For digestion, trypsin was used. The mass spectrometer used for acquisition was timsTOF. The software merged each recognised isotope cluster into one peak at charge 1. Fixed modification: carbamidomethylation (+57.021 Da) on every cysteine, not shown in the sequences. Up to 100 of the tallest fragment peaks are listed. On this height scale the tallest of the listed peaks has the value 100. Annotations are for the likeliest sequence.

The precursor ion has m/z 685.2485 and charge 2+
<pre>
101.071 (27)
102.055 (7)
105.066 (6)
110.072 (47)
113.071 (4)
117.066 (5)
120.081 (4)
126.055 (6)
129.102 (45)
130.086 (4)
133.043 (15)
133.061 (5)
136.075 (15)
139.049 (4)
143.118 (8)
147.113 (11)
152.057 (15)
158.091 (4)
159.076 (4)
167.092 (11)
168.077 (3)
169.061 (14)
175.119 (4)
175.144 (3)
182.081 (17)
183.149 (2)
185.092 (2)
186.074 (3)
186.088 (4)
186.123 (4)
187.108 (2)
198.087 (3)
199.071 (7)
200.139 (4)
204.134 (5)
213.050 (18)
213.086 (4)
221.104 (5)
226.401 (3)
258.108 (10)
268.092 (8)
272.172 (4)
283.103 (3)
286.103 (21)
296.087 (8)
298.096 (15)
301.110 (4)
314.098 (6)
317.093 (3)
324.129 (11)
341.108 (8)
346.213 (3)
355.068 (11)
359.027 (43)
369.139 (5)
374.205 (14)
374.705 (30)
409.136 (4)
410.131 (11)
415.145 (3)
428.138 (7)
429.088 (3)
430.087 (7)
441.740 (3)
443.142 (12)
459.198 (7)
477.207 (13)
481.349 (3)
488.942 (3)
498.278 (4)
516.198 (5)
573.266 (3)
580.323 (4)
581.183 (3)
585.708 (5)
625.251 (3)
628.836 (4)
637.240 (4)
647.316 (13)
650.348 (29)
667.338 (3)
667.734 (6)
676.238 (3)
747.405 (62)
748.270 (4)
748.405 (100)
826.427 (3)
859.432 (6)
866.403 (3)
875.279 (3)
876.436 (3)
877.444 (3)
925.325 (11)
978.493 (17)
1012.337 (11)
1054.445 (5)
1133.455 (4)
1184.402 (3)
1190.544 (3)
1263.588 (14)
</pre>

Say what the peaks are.
101.07 (a1); 110.07 (immonium H); 133.04 (immonium C(cam)); 136.08 (immonium Y); 158.09 (a2); 168.08 (b2-H2O); 169.06 (b2-NH3); 182.08 (y1); 186.09 (b2); 283.10 (b3-H2O); 301.11 (b3); 341.11 (b4-NH3); 428.14 (b5-NH3); 459.20 (y4-H2O); 477.21 (y4); 585.71 (b11-H2O²⁺); 637.24 (y5); 676.24 (precursor-H2O²⁺); 748.27 (y6-NH3); 875.28 (b8-H2O); 925.33 (y7); 1012.34 (b9-H2O); 1184.40 (y10)

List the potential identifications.
QGDGSCQCHTGY, probability 99%

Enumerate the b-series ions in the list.
b2 and b3.